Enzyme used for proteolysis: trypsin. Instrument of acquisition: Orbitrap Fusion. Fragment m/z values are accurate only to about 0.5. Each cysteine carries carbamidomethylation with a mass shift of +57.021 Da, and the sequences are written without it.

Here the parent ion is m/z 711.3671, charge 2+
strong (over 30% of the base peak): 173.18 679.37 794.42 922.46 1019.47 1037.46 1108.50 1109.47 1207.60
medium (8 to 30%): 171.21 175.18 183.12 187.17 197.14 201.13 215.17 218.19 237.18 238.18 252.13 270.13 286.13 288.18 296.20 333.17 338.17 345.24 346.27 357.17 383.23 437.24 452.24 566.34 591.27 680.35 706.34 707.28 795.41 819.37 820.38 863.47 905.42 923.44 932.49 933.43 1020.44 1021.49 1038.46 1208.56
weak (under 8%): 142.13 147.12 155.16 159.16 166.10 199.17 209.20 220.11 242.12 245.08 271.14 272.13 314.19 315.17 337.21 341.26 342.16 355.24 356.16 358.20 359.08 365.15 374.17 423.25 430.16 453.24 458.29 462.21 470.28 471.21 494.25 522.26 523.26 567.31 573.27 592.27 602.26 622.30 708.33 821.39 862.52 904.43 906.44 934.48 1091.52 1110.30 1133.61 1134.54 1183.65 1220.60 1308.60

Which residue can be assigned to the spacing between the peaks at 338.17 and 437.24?
The gap comes to 99.07. The residue that fits is valine (V), residue mass 99.07.

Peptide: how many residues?
Residues: 12.

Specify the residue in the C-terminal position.
R, that is, arginine.

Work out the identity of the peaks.
y1 = 175.18 | y2 = 338.17 | y3 = 437.24 | y4 = 566.34 | y5 = 679.37 | y6 = 794.42 | y7 = 922.46 | y8 = 1037.46 | y9 = 1108.50 | y10 = 1207.60 | y11 = 1308.60 | b2 = 215.17 | b3 = 314.19 | y7-H2O = 904.43 | y7-NH3 = 905.42 | y9-NH3 = 1091.52 | b2-H2O = 197.14 | b3-H2O = 296.20 | a2 = 187.17 | a3 = 286.13 | a4 = 357.17 | y4 iso1 = 567.31 | y5 iso1 = 680.35 | y6 iso1 = 795.41 | y7-NH3 iso1 = 906.44 | y7 iso1 = 923.44 | y8 iso1 = 1038.46 | y9 iso1 = 1109.47 | y10 iso1 = 1208.56

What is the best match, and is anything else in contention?
LTVADQDLEVYR (99%)

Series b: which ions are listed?
b2 and b3.

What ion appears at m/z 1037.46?
That peak, m/z 1037.46, is y8: the last 8 residues (DQDLEVYR), charge 1+.

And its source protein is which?
Alpha/beta hydrolase fold (Tery_1797, Q114L8), residues 172 to 183.

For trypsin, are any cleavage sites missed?
It has none.